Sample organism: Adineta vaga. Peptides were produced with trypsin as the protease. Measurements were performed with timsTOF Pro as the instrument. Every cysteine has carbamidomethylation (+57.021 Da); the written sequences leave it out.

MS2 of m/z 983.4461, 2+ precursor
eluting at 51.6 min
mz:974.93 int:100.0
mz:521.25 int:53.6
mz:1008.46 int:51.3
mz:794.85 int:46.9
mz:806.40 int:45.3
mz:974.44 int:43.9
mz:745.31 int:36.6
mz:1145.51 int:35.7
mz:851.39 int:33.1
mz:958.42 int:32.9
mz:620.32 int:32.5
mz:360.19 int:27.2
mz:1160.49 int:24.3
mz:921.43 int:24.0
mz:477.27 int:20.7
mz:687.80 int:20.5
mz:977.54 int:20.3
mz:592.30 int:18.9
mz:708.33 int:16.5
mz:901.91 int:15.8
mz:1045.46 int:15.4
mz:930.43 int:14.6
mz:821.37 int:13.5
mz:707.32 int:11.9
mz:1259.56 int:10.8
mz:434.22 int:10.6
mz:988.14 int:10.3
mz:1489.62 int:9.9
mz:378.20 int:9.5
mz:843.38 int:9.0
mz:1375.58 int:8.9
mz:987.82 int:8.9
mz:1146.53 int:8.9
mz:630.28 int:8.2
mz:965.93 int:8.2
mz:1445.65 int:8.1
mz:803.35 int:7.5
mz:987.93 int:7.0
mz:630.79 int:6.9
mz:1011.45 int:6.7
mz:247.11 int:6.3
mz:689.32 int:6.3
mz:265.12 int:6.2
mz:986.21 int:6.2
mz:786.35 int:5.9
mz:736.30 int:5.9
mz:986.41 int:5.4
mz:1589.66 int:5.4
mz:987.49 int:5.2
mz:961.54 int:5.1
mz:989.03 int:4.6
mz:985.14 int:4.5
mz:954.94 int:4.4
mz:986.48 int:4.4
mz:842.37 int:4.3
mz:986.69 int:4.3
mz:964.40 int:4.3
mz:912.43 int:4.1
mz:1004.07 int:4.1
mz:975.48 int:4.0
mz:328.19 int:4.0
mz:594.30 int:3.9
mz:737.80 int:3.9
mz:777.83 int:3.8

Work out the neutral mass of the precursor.
1964.878 Da. Working: subtract the proton mass 1.00728 from the m/z, then multiply by 2.

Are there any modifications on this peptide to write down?
No, there is none to report.

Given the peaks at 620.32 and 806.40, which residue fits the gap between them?
Measured gap 186.08 versus residue mass 186.08: a match to tryptophan (W).

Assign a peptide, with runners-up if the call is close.
YTIVDDNHSDWVSCVR, near certain

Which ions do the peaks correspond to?
247.11 [b2-18], 265.12 [b2], 328.19 [int. IVD], 360.19 [b3-18], 378.20 [b3], 434.22 [y3], 477.27 [b4], 521.25 [y4], 592.30 [b5], 620.32 [y5], 630.28 [y10^2], 687.80 [y11^2], 689.32 [b6-18], 707.32 [b6], 736.30 [y12-18^2], 745.31 [y12^2], 794.85 [y13^2], 803.35 [b7-18], 806.40 [y6], 821.37 [b7], 842.37 [y14-18^2], 851.39 [y14^2], 901.91 [y15^2], 921.43 [y7], 930.43 [a8], 958.42 [b8], 974.44 [p-18^2], 974.93 [p-17^2], 1008.46 [y8], 1045.46 [b9], 1145.51 [y9], 1160.49 [b10], 1259.56 [y10], 1445.65 [b12], 1489.62 [y12]

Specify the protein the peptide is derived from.
Small ribosomal subunit protein RACK1 (BJG266_LOCUS23720, A0A816CL93, Adineta steineri), residues 147 to 162 (other genes whose proteins hold it: 2).

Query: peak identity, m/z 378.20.
At m/z 378.20: b3, corresponding to the first 3 residues (YTI), charge 1+.

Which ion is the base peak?
It is p-17^2 at m/z 974.93: the whole peptide after loss of ammonia.

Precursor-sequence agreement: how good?
The m/z should be 983.4416 in theory, so the error is +4.6 ppm.